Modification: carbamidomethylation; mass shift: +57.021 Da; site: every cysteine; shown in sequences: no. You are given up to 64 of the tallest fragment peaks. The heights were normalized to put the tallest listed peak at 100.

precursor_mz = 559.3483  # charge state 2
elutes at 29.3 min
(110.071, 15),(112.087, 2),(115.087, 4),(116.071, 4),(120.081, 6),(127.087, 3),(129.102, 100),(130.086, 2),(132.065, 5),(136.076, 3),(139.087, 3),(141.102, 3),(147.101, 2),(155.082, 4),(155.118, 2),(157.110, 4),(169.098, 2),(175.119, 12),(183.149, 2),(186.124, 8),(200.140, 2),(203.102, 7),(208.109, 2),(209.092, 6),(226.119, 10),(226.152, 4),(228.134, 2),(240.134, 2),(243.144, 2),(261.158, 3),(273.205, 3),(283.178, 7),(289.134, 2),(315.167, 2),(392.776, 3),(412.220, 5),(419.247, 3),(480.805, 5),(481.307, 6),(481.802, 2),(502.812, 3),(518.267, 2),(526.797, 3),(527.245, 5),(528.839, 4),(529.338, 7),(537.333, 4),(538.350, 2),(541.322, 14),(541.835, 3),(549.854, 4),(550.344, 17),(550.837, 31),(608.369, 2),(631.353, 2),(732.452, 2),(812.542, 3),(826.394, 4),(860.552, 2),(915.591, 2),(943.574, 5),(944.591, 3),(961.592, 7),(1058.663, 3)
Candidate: RTKLSLIMR
Estimated probability: 99%
Other contenders: none
Chemical formula: C48H92N16O12S | Theoretical neutral mass: 1116.6801 Da | Error: +1.7 ppm | Bonds covered: 6 of 8 | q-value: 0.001 | Protein: Fragile X messenger ribonucleoprotein 1 (FMR1, Q06787) | Taxon: Homo sapiens | Measured neutral mass: 1116.682 Da | Residues the ladder does not order: L4-L6
Fragment ions: 112.09 immonium R-NH3, 157.11 y1-H2O, 175.12 y1, 289.13 y2-NH3, 419.25 y3, 481.31 y8 2+, 550.34 precursor-H2O 2+, 550.84 precursor-NH3 2+, 732.45 y6, 812.54 b7, 860.55 y7, 915.59 a8, 943.57 b8, 961.59 y8

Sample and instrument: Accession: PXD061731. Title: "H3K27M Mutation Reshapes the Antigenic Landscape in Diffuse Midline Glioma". The material is from Homo sapiens. Conditions of this sample: strain: BT245; material: cells; genotype: H3K27M knockout (mutant H3F3A allele disrupted); health: diffuse midline glioma, H3K27-altered; treatment: untreated; medium: tumour stem medium; extract: HLA class I immunoprecipitation (W6/32). Proteolytic digestion was not part of the sample preparation. For these measurements the instrument was Orbitrap Exploris 480 and fragmentation was done by HCD.